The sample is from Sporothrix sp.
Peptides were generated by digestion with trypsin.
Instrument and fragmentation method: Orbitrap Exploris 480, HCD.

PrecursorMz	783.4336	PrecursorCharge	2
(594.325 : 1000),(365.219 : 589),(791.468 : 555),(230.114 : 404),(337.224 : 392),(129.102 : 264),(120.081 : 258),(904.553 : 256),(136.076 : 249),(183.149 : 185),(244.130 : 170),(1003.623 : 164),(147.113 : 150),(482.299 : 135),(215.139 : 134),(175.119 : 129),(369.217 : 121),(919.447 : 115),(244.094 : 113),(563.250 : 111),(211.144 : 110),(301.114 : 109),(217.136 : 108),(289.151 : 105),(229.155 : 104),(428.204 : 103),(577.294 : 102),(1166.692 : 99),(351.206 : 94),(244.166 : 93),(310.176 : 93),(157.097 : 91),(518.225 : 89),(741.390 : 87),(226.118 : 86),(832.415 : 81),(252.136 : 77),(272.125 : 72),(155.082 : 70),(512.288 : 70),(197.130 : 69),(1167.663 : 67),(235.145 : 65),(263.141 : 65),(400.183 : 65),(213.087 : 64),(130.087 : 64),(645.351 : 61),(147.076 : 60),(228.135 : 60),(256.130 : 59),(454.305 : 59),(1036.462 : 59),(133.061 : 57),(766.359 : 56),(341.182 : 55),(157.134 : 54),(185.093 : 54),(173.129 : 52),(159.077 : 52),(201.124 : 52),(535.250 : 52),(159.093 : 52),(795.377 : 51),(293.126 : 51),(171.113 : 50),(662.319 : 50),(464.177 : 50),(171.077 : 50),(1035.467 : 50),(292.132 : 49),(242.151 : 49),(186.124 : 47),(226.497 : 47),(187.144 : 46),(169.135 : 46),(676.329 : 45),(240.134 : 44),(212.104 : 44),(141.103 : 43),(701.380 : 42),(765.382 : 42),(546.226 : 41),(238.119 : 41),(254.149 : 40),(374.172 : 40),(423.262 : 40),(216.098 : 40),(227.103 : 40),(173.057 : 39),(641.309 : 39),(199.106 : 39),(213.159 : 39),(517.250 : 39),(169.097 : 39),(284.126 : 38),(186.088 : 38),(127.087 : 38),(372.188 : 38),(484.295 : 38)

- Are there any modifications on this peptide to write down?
  Nope.

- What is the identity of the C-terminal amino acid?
  K (lysine).

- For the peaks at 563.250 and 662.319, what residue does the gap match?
  Peak-to-peak difference 99.069; matches valine (V), residue mass 99.068.

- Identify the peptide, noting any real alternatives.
  VGDQYVLPGTIIYK
Probability: 99%

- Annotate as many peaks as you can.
  129.102  a2
130.087  y1-NH3
136.076  immonium Y
147.113  y1
157.097  b2
238.119  int. PGT-H2O
244.130  a3
256.130  int. PGT
272.125  b3
301.114  int. GDQ
310.176  y2
369.217  int. LPGT
372.188  a4
400.183  b4
423.262  y3
464.177  int. GDQY
482.299  int. PGTII
535.250  a5
546.226  b5-NH3
563.250  b5
662.319  b6
791.468  y7
904.553  y8
1003.623  y9
1166.692  y10

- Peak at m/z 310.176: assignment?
  m/z 310.176 corresponds to y2, i.e. the last 2 residues (YK), charge 1+.

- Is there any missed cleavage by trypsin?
  None were missed.

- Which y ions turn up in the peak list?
  y1, y2, y3, y7, y8, y9 and y10.